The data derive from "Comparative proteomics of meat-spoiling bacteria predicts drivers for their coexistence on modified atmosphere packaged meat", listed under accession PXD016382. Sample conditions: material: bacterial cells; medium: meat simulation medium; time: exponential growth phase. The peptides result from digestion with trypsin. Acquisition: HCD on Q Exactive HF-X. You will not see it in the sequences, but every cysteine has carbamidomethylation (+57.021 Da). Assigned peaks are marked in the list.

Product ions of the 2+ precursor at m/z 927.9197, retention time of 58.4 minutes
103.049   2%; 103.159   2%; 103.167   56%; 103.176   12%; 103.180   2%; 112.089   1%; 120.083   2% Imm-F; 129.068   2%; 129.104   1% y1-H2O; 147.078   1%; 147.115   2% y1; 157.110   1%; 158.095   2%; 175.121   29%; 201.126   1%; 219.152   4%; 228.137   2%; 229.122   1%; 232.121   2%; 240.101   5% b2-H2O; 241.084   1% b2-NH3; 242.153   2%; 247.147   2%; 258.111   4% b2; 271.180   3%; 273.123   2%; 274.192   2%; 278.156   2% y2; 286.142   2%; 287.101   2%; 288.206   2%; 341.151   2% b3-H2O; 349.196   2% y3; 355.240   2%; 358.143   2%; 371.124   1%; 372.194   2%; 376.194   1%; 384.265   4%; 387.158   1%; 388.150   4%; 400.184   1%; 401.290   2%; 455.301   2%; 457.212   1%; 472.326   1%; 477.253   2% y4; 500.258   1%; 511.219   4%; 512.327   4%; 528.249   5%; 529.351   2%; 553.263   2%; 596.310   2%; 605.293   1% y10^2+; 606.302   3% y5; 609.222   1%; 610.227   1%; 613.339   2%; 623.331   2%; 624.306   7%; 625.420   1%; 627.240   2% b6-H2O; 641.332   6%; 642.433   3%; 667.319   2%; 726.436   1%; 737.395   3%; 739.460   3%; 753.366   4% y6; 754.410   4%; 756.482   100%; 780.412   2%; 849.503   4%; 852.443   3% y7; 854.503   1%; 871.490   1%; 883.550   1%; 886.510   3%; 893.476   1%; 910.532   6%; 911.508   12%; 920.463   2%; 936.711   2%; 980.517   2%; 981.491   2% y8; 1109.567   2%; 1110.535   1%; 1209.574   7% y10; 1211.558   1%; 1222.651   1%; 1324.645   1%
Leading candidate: EQTGNDPMEVFEQAMK picked at isotope +1 (prob. 90%)
Modified residues: none | Monoisotopic mass: 1852.7971 Da | Neutral mass: 1853.825 Da (M+1 peak)
Likely co-fragmented peptide: FVEEQIESLLNQDYK/2 at m/z 927.97, with 247.147 (b2) | 376.194 (b3) | 980.517 (y8) | 1109.567 (y9) | 1222.651 (y10)